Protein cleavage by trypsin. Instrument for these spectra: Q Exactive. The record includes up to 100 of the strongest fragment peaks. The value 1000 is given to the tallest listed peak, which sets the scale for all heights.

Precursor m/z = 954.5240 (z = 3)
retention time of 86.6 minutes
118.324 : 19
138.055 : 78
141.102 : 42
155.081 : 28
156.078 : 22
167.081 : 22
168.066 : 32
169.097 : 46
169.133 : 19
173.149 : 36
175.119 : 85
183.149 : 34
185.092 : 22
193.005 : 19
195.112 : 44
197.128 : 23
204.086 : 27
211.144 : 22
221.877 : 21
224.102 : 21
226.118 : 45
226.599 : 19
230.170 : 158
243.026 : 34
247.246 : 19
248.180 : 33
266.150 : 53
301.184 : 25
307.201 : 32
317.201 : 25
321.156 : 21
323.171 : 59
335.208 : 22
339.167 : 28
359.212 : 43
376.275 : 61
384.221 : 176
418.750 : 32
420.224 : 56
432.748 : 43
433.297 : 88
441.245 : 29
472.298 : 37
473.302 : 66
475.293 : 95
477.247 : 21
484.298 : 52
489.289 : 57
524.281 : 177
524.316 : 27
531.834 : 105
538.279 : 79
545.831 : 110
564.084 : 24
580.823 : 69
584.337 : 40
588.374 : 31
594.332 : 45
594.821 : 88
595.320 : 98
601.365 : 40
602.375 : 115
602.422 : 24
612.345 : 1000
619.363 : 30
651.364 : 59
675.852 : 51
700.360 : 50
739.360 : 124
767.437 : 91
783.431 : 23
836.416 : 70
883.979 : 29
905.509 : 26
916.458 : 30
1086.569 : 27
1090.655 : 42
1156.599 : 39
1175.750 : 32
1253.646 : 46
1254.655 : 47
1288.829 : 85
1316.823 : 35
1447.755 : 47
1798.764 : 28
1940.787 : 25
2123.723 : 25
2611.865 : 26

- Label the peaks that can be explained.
  y(1) +R 175.119; y(6) 612.345; y(12) 1156.599; y(13) +P 1253.646; y(14)(2+) +P 675.852; y(15) +P 1447.755; b(1) +[+229.1629]-S 317.201; b(2) +R 473.302; b(3) +Q 601.365; b(3)(2+) 301.184; b(7)(2+) 538.279; b(8)(2+) +L 594.821; b(9)(2+) +L 651.364; y(4)-17 441.245; y(6)-18 594.332; y(6)-17 595.320; b(3)-17 584.337; b(5)-98 767.437; b(5)-98(2+) 384.221; b(6)-98(2+) 432.748; b(7)-98(2+) 489.289; b(8)-98 1090.655; b(8)-98(2+) 545.831; b(9)-98(2+) 602.375; b(10)-98 1316.823; internal PA-28 141.102; internal PG 155.081; internal PS-18 167.081; internal PA 169.097; internal PL-28 183.149; internal PS 185.092; internal PP 195.112; internal PL 211.144; internal QP 226.118; internal PPA 266.150; internal PPAG 323.171; internal PGPS 339.167; internal PPPAG 420.224; tag ion 230.170; y(13) isotope 1254.655

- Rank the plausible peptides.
    [+229.1629]-SRQPS[+79.9663]PLLLLPPPAGLTSDPGPSVR (prob. 99%)

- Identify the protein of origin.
  Protein capicua homolog (CIC, Q96RK0), residues 776 to 800.

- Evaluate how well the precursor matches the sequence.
  Theory gives m/z 954.5211; the error is then +3.0 ppm.

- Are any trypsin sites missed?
  1, after R2.